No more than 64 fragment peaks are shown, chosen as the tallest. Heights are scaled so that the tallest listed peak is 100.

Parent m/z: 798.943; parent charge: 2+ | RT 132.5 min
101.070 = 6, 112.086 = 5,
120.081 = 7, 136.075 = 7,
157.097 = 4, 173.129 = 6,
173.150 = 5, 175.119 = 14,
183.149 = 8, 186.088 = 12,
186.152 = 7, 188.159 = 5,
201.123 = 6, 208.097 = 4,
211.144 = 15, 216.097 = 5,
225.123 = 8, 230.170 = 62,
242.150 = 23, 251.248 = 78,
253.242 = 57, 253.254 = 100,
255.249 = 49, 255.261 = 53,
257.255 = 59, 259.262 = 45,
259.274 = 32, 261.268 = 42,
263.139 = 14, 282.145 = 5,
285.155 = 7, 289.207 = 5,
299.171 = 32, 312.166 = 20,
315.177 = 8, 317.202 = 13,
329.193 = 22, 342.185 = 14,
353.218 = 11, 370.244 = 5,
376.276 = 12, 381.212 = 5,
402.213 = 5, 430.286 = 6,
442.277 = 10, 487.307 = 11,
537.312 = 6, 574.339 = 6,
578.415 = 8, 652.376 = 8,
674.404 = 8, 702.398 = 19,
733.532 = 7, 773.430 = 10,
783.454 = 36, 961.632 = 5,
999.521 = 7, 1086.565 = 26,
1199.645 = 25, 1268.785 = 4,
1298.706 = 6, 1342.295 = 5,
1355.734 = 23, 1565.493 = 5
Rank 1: LQGVLSSEPLMLPGR
ID confidence: secure, 99%
Chemical formula: C70H121N19O21S; Intensity explained: 26%; Backbone bonds with an ion: 9 of 14; Protein: NAD(P) transhydrogenase, mitochondrial (MGAL_10B079845, A0A8B6HSX3); Location: 744-758; Taxon: Mytilus galloprovincialis; Residues the ladder does not order: L1-Q2, S7-E8, P9-M11, P13-G14
Labelled peaks:
101.070 = 6 = Imm-Q, 112.086 = 5 = Imm-R-NH3,
120.081 = 7 = unassigned, 136.075 = 7 = unassigned,
157.097 = 4 = unassigned, 173.129 = 6 = unassigned,
173.150 = 5 = unassigned, 175.119 = 14 = y1,
183.149 = 8 = unassigned, 186.088 = 12 = unassigned,
186.152 = 7 = unassigned, 188.159 = 5 = unassigned,
201.123 = 6 = unassigned, 208.097 = 4 = unassigned,
211.144 = 15 = unassigned, 216.097 = 5 = unassigned,
225.123 = 8 = b2-NH3, 230.170 = 62 = unassigned,
242.150 = 23 = b2, 251.248 = 78 = unassigned,
253.242 = 57 = unassigned, 253.254 = 100 = unassigned,
255.249 = 49 = unassigned, 255.261 = 53 = unassigned,
257.255 = 59 = unassigned, 259.262 = 45 = unassigned,
259.274 = 32 = unassigned, 261.268 = 42 = unassigned,
263.139 = 14 = unassigned, 282.145 = 5 = b3-NH3,
285.155 = 7 = internal QGV, 289.207 = 5 = unassigned,
299.171 = 32 = b3, 312.166 = 20 = y3-NH3,
315.177 = 8 = unassigned, 317.202 = 13 = unassigned,
329.193 = 22 = y3, 342.185 = 14 = internal PLM,
353.218 = 11 = unassigned, 370.244 = 5 = unassigned,
376.276 = 12 = unassigned, 381.212 = 5 = b4-NH3,
402.213 = 5 = unassigned, 430.286 = 6 = unassigned,
442.277 = 10 = y4, 487.307 = 11 = unassigned,
537.312 = 6 = unassigned, 574.339 = 6 = unassigned,
578.415 = 8 = unassigned, 652.376 = 8 = unassigned,
674.404 = 8 = unassigned, 702.398 = 19 = unassigned,
733.532 = 7 = unassigned, 773.430 = 10 = unassigned,
783.454 = 36 = y7, 961.632 = 5 = unassigned,
999.521 = 7 = y9, 1086.565 = 26 = y10,
1199.645 = 25 = y11, 1268.785 = 4 = unassigned,
1298.706 = 6 = y12, 1342.295 = 5 = unassigned,
1355.734 = 23 = y13, 1565.493 = 5 = unassigned

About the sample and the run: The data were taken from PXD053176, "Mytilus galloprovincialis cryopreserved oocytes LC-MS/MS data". The analysed material came from Mytilus galloprovincialis. Sample details: material: oocytes; multiplexed conditions: seawater control, DMSO 1.5 M, ethylene glycol 1.5 M, each cryoprotectant with flash freezing or monitored slow freezing; fraction: 4. Protease used: trypsin. The mass spectrometer used for acquisition was LTQ Orbitrap Elite.